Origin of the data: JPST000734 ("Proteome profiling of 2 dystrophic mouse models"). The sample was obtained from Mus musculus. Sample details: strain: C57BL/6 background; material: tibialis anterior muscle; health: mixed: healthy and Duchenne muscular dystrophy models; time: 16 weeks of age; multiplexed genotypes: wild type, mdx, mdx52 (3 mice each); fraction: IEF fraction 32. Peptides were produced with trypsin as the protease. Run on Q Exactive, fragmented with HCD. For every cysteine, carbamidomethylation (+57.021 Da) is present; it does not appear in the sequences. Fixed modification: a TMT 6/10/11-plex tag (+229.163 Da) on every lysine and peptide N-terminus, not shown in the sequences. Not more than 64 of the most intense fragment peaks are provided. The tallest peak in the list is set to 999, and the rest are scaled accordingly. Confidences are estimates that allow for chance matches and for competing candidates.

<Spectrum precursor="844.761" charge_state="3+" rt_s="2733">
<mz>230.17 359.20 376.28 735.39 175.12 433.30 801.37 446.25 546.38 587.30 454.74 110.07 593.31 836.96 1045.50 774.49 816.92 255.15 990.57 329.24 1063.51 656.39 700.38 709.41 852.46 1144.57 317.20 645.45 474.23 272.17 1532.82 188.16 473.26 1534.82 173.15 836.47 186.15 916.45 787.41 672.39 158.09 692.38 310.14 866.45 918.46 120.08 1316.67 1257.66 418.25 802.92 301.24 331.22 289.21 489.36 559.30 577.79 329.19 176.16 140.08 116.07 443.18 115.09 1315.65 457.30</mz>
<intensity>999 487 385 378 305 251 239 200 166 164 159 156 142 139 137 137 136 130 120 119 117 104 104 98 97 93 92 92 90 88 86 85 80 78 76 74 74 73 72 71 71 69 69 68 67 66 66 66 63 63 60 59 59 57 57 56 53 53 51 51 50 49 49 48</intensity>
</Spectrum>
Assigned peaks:
y1+	175.12
y2+	272.17
y3+	359.20
y4+	474.23
y7+	801.37
y9+	1063.51
b1+	317.20
b2+	446.25
b3+	593.31
b4+	692.38
b8++	735.39
b9++	816.92
b10++	866.45
y1-NH3+	158.09
y2-NH3+	255.15
y9-H2O+	1045.50
a1+	289.21
a2+	418.25
internal PTED	443.18
imm. F	120.08
intact tag	230.17
Likeliest peptide: SEFVW[Dioxidation]SKDYVPTEDSPR
Confidence in the match: 85%
Competing matches: other - 15%
PTMs: dioxidation on W5; Formula: C108[13C]8H172N24[15N]2O37; Monoisotopic mass: 2531.2586 Da; Bonds covered: 11 of 16; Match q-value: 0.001; Protein match: Myomesin-1 (Myom1, Q62234); Location: 1149-1165; Residues the ladder does not order: W5-D8, P11-E13